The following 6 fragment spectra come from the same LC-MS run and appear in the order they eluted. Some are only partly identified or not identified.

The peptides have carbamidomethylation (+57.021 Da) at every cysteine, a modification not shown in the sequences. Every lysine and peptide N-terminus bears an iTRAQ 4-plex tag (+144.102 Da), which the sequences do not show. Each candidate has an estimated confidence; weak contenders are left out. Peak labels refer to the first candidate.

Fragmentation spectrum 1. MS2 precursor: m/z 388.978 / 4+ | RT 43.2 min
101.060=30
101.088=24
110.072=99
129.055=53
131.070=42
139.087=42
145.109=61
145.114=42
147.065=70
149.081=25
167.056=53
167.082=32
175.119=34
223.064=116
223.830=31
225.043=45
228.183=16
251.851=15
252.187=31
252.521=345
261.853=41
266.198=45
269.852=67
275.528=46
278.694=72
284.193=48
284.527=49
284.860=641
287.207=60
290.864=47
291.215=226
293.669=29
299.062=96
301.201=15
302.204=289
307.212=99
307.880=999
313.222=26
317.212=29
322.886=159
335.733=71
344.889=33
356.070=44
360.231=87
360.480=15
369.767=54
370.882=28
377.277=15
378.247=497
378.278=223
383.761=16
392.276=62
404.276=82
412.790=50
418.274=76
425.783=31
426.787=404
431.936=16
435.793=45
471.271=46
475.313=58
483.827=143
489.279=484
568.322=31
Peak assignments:
  145.11 whole tag
  261.85 b4+++
  278.69 b2-NH3++
  287.21 b2++
  291.22 y1
  293.67 y4-NH3++
  335.73 b3++
  378.25 y2
  383.76 b4-NH3++
  392.28 b4++
  426.79 b5-H3PO4++
  475.31 b6-H3PO4++
  489.28 y3-NH3
Ranked matches:
- KRPLS(ph)PQSK [99%]
Modifications: phosphorylation on S5; Formula: C57[13C]9H118N18[15N]3O19P; Bond coverage: 5 of 8; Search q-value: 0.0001; Organism: Mus musculus

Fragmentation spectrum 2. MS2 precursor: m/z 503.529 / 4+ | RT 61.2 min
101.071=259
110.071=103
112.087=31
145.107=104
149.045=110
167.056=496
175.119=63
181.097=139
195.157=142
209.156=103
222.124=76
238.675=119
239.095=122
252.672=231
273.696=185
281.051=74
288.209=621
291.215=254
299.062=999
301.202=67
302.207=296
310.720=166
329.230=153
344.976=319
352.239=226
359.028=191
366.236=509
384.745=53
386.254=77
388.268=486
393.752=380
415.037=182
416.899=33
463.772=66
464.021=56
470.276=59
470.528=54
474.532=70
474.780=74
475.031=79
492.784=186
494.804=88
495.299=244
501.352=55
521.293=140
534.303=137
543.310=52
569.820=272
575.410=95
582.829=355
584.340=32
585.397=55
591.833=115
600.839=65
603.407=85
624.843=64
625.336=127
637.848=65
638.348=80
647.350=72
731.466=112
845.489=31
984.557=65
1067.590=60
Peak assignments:
  101.07 imm Q
  112.09 imm R-NH3
  209.16 b1++
  252.67 b2++
  291.22 y1
  302.21 b3++
  329.23 y4++
  366.24 b4++
  384.75 y5-H2O++
  388.27 y2
  393.75 y5++
  492.78 y7-H3PO4++
  501.35 y3
  543.31 y8-H3PO4++
  575.41 a3
  585.40 b3-H2O
  591.83 y9-H3PO4++
  603.41 b3
  731.47 b4
  984.56 y7-H3PO4
Ranked matches:
- KSVQPTS(ph)EERIPK [95%]
Modifications: phosphorylation on S7; Formula: C76[13C]9H148N22[15N]3O28P; Bond coverage: 9 of 12; Organism: Mus musculus

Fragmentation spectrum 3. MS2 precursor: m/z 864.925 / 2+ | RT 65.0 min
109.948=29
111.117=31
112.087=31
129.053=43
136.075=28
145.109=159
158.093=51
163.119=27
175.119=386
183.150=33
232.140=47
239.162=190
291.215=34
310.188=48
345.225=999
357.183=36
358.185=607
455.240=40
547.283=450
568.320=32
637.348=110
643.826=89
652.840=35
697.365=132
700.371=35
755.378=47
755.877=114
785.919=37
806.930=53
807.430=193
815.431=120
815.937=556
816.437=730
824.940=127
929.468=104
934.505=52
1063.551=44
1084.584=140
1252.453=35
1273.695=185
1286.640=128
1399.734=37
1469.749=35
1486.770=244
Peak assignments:
  112.09 imm R-NH3
  145.11 whole tag
  158.09 y1-NH3
  175.12 y1
  232.14 b1
  345.23 y3
  358.19 b3-H3PO4
  455.24 b4-H3PO4
  547.28 y5
  568.32 b5-H3PO4
  637.35 y10++
  643.83 b10-H3PO4++
  697.37 b6-H3PO4
  700.37 y12-H3PO4++
  815.94 precursor-H3PO4++
  816.44 precursor-H3PO4++ isotope
  934.51 y7
  1063.55 y8
  1084.58 b8-H3PO4
  1273.70 y10
  1286.64 b10-H3PO4
  1399.73 y12-H3PO4
Ranked matches:
- SGS(ph)PLEKDSDGLR [99%]
Modifications: phosphorylation on S3; Formula: C63[13C]6H118N19[15N]2O28P; Bond coverage: 7 of 12; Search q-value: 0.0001; Organism: Mus musculus

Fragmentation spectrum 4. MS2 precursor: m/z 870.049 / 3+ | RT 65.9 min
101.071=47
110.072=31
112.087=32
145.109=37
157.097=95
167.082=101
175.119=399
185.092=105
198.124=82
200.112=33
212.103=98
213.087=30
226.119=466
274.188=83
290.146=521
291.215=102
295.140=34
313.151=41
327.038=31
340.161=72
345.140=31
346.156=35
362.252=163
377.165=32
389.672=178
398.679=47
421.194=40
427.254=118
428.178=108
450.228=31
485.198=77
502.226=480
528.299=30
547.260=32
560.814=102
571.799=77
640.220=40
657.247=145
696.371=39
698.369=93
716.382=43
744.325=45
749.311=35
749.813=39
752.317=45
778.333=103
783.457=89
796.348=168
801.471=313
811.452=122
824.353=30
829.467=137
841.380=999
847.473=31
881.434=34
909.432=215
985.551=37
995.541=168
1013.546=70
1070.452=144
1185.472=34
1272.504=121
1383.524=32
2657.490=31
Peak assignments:
  101.07 imm Q
  112.09 imm R-NH3
  145.11 whole tag
  157.10 PS-CO internal
  167.08 PS-H2O internal
  175.12 y1
  185.09 PS internal
  198.12 PQ-CO internal
  212.10 PN internal
  213.09 DP internal
  226.12 PQ internal
  290.15 y2
  295.14 SPQ-H2O internal
  313.15 SPQ internal
  340.16 PNQ internal
  398.68 b6-H2O++
  421.19 y7++
  427.25 b3-H3PO4
  428.18 PQSD internal
  485.20 y4-NH3
  502.23 y4
  528.30 b4-H3PO4
  547.26 b9-H2O++
  716.38 b6-H3PO4
  744.33 y6
  749.31 y14++
  749.81 y14++ isotope
  796.35 b6-H2O
  824.35 y7-NH3
  829.47 b7-H3PO4
  841.38 y7
  909.43 b7-H2O
  1013.55 b9-H3PO4
  1070.45 y10
  1185.47 y11
  1272.50 y12
Ranked matches:
- RGS(ph)TTSIPSPQSDGGDPNQPDDR [50%]
- RGST(ph)TSIPSPQSDGGDPNQPDDR [20%]
- RGSTT(ph)SIPSPQSDGGDPNQPDDR [15%]
- RGSTTS(ph)IPSPQSDGGDPNQPDDR [5%]
The peaks do not settle the modification site.
Organism: Mus musculus

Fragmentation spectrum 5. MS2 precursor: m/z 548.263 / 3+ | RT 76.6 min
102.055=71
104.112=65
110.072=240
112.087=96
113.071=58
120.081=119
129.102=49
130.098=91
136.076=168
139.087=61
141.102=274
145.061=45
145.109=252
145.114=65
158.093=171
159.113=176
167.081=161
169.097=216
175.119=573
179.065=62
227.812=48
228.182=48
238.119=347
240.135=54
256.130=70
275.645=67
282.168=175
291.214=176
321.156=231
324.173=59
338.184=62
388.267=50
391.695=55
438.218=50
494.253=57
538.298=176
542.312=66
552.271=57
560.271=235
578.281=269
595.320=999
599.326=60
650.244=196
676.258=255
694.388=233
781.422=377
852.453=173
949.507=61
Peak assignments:
  110.07 imm H
  112.09 imm R-NH3
  136.08 imm Y
  141.10 PA-CO internal
  145.06 SG internal
  145.11 whole tag
  158.09 y1-NH3
  169.10 PA internal
  175.12 y1
  238.12 GTP-H2O internal
  256.13 GTP internal
  282.17 b1
  321.16 y2-NH3
  338.18 y2
  438.22 b3-H3PO4
  538.30 y4
  595.32 y5
  676.26 b5-H2O
  694.39 y6
  781.42 y7
  852.45 y8
  949.51 y9
Ranked matches:
- HS(ph)SGTPASVGSLYR [40%]
- HSS(ph)GTPASVGSLYR [35%]
- HSSGT(ph)PASVGSLYR [25%]
The peaks do not settle the modification site.

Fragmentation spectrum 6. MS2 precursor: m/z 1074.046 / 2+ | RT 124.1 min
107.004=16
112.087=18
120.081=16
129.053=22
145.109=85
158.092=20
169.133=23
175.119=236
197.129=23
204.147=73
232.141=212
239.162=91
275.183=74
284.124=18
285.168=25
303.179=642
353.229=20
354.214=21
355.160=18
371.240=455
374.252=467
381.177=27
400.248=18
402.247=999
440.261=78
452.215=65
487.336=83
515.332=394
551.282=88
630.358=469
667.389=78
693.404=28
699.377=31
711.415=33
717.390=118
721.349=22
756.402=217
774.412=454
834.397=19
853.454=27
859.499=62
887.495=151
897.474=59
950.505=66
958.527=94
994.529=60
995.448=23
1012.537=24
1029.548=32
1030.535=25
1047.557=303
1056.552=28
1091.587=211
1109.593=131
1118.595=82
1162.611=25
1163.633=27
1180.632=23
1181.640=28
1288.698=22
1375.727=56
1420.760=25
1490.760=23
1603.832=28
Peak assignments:
  112.09 imm R-NH3
  145.11 whole tag
  158.09 y1-NH3
  169.13 PV-CO internal
  175.12 y1
  197.13 PV internal
  204.15 a1
  232.14 b1
  275.18 a2
  284.12 PGE internal
  285.17 b2-H2O
  303.18 b2
  353.23 y3-H2O
  354.21 y3-NH3
  355.16 PGEA internal
  371.24 y3
  374.25 a3
  381.18 PPGE internal
  402.25 b3
  440.26 y4-H3PO4
  452.22 PPGEA internal
  487.34 a4
  515.33 b4
  551.28 PPGEAV internal
  630.36 b5
  699.38 b6-H2O
  711.42 y7-H3PO4
  717.39 b6
  756.40 b7-H2O
  774.41 b7
  859.50 a8
  887.50 b8
  897.47 y9-H3PO4
  958.53 b9
  994.53 y10-H3PO4
  995.45 y9
  1091.59 y11-H3PO4
  1162.61 y12-H3PO4
Ranked matches:
- SAVLDSGLAPPGEAVTS(ph)PVR [99%]
Modifications: phosphorylation on S17; Formula: C87[13C]3H152N24[15N]O33P; Bond coverage: 12 of 19; Organism: Mus musculus

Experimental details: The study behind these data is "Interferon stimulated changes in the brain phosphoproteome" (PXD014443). Sample origin: Mus musculus. Peptides were produced with trypsin as the protease. The instrument used was Q Exactive.